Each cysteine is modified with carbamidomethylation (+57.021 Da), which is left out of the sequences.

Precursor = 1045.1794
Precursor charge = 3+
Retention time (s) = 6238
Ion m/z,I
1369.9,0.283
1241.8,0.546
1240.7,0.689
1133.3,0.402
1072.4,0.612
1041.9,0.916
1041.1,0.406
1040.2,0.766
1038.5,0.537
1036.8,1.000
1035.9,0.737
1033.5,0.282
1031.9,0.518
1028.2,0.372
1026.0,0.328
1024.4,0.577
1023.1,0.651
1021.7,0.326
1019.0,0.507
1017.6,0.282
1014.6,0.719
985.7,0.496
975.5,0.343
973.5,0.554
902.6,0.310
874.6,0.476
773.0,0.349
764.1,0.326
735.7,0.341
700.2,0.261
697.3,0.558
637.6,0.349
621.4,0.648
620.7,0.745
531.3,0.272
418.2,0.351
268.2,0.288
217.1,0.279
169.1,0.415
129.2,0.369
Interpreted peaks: no ion series assigned
ID: none found

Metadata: The material is from Methylorubrum extorquens PA1. Experimental condition: strain: PA1; material: bacterial cells; setting: in planta (Arabidopsis thaliana phyllosphere). The digesting enzyme was trypsin. MS/MS on Orbitrap Fusion, fragmentation by HCD. MS2 resolution: low (0.5 m/z tolerance).